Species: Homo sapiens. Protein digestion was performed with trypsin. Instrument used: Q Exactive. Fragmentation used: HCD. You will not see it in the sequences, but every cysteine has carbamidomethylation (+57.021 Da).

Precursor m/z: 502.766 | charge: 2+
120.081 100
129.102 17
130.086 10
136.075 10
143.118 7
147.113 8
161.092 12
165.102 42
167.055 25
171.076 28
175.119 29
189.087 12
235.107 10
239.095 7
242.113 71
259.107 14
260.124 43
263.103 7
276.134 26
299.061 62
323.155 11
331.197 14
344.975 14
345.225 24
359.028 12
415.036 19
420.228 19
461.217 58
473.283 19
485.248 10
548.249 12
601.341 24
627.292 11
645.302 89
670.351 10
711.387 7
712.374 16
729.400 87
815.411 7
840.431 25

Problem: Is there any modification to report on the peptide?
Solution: No reportable modification.

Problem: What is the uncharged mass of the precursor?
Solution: The expression (m/z − 1.00728) × 2 evaluates to 1003.517 Da.

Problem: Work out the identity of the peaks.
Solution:
175.119	y1 +R
345.225	y3 +GL
473.283	y4 +Q
601.341	y5 +Q
729.400	y6 +Q
276.134	b2 +FQ
712.374	y6-NH3
840.431	y7-NH3
259.107	b2-NH3
120.081	immonium F

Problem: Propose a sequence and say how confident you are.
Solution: FQQQQGLR 99%

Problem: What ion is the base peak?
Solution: m/z 120.081, ion immonium F, the immonium ion of phenylalanine.

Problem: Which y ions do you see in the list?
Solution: y1, y3, y4, y5 and y6.